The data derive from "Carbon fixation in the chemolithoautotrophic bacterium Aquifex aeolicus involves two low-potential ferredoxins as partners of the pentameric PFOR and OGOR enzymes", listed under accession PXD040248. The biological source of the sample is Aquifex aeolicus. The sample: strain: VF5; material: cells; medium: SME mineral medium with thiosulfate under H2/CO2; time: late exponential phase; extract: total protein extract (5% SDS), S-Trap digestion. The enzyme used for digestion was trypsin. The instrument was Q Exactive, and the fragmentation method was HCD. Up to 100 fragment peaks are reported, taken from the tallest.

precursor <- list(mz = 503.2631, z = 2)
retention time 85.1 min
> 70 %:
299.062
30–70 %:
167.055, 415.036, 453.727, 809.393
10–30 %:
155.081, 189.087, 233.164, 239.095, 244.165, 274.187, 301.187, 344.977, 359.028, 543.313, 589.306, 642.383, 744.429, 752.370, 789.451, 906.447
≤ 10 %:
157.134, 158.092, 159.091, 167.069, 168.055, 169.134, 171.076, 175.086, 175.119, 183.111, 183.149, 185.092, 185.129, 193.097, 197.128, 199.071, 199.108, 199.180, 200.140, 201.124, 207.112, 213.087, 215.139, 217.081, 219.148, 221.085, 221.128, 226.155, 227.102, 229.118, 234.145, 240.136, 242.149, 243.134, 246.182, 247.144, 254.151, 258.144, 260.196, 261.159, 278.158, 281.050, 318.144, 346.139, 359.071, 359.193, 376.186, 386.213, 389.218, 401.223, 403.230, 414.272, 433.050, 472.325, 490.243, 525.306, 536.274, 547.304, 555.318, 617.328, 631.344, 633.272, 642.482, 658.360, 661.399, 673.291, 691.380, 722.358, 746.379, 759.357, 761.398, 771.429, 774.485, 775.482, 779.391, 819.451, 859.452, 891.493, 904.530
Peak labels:
* 175.119 = y1 +R
* 274.187 = y2 +V
* 403.230 = y3 +E
* 589.306 = y4 +W
* 752.370 = y5 +Y
* 809.393 = y6 +G
* 906.447 = y7 +P
* 453.727 = y7++
* 197.128 = b2 +VP
* 254.151 = b3 +G
* 158.092 = y1-NH3
* 169.134 = a2
* 226.155 = a3
* 318.144 = int. PGY
* 159.091 = Imm-W
Sequences that fit:
1) VPGYWEVR (99%)
PTMs: none
Molecular formula: C48H68N12O12
Monoisotopic mass: 1004.5080 Da
Mass error: +3.7 ppm
Bond coverage: 7 of 7
Protein match: Oxidoreductase molybdopterin-binding domain-containing protein (aq_979, O67107)
Protein positions: 176-183
Taxon: Aquifex aeolicus
Precursor neutral mass: 1004.512 Da
Specificity: one end was not made by the enzyme
Residues whose order the peaks leave open: none